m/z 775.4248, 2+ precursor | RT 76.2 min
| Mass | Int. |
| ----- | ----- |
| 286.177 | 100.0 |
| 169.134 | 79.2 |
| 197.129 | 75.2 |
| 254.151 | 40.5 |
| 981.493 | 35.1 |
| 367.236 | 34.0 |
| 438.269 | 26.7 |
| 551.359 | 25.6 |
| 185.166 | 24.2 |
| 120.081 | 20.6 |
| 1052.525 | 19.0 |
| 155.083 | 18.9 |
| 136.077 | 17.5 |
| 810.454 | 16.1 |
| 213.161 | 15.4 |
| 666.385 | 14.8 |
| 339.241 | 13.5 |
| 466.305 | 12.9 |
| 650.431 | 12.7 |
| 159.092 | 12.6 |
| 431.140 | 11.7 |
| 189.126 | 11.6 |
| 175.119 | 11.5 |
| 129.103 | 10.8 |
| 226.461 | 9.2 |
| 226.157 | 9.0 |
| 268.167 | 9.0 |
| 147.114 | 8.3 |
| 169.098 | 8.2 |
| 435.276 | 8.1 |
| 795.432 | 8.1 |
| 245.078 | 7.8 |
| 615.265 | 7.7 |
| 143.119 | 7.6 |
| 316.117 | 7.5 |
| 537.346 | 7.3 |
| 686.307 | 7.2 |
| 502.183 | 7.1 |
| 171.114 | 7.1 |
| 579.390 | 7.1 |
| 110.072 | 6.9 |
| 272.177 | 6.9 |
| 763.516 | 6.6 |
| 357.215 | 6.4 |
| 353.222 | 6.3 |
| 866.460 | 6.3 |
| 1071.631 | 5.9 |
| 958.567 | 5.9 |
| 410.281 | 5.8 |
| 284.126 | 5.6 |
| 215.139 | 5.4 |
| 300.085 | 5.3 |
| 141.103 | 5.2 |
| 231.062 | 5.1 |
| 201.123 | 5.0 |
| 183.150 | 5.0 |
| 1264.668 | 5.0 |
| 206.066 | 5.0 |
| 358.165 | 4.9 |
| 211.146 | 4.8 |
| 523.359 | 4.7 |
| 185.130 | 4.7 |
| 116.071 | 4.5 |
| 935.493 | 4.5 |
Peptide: VLPGVIALDEADAPVA (99%)
Mass error: -3.1 ppm
Intensity explained: 39%
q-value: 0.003
Assignments: y2-H2O+ = 171.114, a2+ = 185.166, y2+ = 189.126, b2+ = 213.161, PGV internal = 254.151, y3-H2O+ = 268.167, DAP internal = 284.126, y3+ = 286.177, DEA internal = 316.117, a4+ = 339.241, y4+ = 357.215, LDE internal = 358.165, b4+ = 367.236, DEAD internal = 431.140, b5+ = 466.305, PGVIAL internal = 551.359, b6+ = 579.390, b7+ = 650.431, b8+ = 763.516, b13+ = 1264.668

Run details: Digest: trypsin. Which fragmentation method? HCD.